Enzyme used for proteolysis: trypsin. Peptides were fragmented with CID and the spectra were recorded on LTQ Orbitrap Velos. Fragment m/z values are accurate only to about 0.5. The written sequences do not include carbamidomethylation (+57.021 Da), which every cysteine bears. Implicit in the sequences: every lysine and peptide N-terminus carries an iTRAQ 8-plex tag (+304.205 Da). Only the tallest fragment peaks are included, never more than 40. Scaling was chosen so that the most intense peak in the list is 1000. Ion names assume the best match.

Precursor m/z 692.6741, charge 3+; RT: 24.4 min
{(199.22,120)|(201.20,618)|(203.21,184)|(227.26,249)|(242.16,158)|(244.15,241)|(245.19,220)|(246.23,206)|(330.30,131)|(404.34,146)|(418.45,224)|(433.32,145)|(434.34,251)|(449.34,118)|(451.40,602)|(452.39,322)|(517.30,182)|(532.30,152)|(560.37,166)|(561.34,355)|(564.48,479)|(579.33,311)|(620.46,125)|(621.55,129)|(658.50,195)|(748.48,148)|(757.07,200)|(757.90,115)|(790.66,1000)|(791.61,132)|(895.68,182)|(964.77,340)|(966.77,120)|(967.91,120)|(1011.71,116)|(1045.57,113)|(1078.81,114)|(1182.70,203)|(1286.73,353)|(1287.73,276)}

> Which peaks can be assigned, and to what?
b1 (433.32); y1-NH3 (434.34); y1 (451.40); y2 (564.48); b7²⁺ (579.33); b4 (748.48); b10²⁺ (757.07); y4 (790.66); y4 M+1 (791.61); b5 (895.68); b8 (1286.73); b8 M+1 (1287.73)

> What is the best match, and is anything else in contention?
QEDAM[Oxidation]DM[Oxidation]EPEIK
Match confidence: 0.99

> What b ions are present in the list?
b1, b4, b5, b7, b8 and b10.

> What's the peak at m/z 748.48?
The ion b4 accounts for m/z 748.48: the first 4 residues (QEDA), charge 1+.